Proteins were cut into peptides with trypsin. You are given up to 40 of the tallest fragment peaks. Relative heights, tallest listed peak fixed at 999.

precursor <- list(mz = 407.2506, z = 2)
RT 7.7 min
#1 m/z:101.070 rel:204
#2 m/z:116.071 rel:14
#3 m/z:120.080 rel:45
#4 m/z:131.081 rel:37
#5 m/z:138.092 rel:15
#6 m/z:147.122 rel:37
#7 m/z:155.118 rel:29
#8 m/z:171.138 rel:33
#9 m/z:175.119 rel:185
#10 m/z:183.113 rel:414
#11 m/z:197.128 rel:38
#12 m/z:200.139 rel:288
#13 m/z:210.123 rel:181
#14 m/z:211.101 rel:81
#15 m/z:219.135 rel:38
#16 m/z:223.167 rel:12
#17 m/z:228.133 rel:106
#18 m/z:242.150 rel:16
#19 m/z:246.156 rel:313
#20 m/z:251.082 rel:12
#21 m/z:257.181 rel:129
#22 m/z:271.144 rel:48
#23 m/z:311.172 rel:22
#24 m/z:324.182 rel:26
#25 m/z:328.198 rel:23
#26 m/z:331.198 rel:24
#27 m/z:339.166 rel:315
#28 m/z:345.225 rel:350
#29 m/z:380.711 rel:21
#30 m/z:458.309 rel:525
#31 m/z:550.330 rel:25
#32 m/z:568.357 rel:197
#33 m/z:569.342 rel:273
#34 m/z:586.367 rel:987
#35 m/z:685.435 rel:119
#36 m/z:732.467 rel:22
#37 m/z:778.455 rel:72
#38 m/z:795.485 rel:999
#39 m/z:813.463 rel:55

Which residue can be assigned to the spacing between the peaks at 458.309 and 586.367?
The gap comes to 128.058. The residue that fits is glutamine (Q), residue mass 128.059.

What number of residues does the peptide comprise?
Length: 7 residues.

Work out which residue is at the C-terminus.
Arginine (R).

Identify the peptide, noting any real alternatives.
QVQLVAR
Estimated probability: 0.99
Close rivals: none in contention

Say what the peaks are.
101.070: a1+; 175.119: y1+; 200.139: a2+; 210.123: b2-H2O+; 228.133: b2+; 242.150: QL internal; 246.156: y2+; 328.198: a3+; 339.166: b3-NH3+; 345.225: y3+; 458.309: y4+; 550.330: b5-H2O+; 569.342: y5-NH3+; 586.367: y5+; 685.435: y6+

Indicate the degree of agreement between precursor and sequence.
Using the theoretical m/z of 407.2507, one obtains an error of -0.2 ppm.

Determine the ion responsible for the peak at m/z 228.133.
The annotation at m/z 228.133 is b2+, which stands for the first 2 residues (QV), charge 1+.